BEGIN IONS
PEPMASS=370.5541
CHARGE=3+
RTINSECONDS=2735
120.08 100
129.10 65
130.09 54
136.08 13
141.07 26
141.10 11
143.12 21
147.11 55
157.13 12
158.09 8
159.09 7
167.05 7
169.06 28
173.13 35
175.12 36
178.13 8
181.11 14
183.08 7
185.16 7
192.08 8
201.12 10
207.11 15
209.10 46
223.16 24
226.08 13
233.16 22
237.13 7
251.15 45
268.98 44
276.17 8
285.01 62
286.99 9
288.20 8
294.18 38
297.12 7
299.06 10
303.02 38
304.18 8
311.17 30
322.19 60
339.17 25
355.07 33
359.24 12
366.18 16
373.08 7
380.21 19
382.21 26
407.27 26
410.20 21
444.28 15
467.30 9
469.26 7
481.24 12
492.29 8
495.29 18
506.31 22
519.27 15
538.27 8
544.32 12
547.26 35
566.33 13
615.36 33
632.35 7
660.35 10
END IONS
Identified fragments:
147.11,y1
294.18,y2
407.27,y3
544.32,y4
615.36,y5
382.21,b5
495.29,b6
566.33,b7
129.10,y1-18
130.09,y1-17
276.17,y2-18
157.13,a2
467.30,a6
311.17,internal LT[Dehydrated]GG
322.19,internal IAH
469.26,internal AHLF
120.08,imm. F
Leading candidate: ALT[Dehydrated]GGIAHLFK
Probability correct: 0.80
Precursor neutral mass: 1108.640 Da

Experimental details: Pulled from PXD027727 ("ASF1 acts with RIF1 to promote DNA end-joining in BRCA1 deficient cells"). Taxonomy: Homo sapiens. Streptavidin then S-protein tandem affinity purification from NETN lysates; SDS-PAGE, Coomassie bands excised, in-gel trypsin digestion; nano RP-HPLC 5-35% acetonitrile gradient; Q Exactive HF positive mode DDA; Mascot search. Proteolytic enzyme: trypsin. Setup: Q Exactive HF, HCD.